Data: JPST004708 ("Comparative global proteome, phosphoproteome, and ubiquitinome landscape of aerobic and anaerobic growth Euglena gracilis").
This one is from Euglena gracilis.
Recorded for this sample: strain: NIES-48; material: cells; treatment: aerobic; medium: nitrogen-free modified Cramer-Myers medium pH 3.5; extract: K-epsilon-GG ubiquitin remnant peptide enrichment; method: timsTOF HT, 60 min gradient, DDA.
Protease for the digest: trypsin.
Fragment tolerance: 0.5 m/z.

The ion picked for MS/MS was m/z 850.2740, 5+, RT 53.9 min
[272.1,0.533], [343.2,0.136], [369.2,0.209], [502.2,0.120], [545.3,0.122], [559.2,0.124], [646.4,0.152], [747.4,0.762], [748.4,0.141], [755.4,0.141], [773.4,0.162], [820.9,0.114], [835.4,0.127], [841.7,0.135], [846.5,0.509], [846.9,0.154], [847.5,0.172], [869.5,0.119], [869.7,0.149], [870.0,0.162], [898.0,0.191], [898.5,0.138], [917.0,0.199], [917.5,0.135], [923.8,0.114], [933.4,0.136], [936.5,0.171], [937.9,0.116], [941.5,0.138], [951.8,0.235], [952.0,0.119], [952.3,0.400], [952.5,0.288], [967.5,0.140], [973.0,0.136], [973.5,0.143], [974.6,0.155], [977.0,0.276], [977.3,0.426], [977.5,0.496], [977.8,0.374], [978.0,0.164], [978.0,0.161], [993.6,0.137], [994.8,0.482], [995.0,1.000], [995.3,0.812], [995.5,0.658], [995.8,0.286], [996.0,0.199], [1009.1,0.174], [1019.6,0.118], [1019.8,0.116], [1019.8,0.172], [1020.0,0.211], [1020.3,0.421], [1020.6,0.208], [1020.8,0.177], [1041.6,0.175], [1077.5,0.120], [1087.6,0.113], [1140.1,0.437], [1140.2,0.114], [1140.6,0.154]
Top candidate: TAVATDTILNQKGQGVIC[Carbamidomethyl]VYVAIGQKASSVSQIVTTLEKR, 90%
Modifications: carbamidomethylation on C18; Chemical formula: C184H316N52O60S; Mass error: +8.0 ppm; From protein: ATP synthase subunit alpha, chloroplastic (atpA, P30392); Protein positions: 177-216; Order taken from the database: T1-V3, T5-D6, T7-I8, L9-V19, Y20-S31, Q32-I33, L37-R40
Ions assigned:
| m/z | ion |
|---|---|
| 545.3 | y4 |
| 646.4 | y5 +T |
| 747.4 | y6 +T |
| 846.5 | y7 +V |
| 1087.6 | y9 +QI |
| 1140.1 | y21²⁺ |
| 272.1 | b3 +TAV |
| 343.2 | b4 +A |
| 559.2 | b6 +TD |
| 773.4 | b8 +TI |
| 941.5 | y8-H2O |
| 755.4 | b8-H2O |
| 748.4 | y6 M+1 |